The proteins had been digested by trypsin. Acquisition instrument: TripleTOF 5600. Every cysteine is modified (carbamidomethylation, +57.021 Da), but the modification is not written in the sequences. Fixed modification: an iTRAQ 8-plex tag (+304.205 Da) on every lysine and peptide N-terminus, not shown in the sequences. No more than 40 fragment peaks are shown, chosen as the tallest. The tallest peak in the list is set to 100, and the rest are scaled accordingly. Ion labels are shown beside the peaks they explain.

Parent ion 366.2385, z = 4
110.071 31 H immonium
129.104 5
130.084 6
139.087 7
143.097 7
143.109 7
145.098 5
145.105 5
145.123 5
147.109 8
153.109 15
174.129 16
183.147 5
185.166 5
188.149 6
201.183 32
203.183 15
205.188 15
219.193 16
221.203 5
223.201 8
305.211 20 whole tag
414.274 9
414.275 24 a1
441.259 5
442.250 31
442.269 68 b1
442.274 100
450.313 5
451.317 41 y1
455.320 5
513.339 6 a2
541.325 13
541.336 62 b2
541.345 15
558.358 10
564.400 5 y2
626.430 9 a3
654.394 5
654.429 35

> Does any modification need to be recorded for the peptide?
Nope.

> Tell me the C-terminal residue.
K (lysine).

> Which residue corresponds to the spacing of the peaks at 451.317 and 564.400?
They sit 113.083 apart, and that matches leucine or isoleucine (L/I) (residue mass 113.084).

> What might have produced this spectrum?
HVLFPLK (confidence 0.99)

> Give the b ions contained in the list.
b1 and b2.

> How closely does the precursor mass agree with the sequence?
The expected m/z is 366.2405, making the error -5.5 ppm.

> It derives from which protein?
Tyrosine--tRNA ligase (YARS1, A0ABI8AN20), residues 302 to 308.

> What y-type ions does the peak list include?
y1 and y2.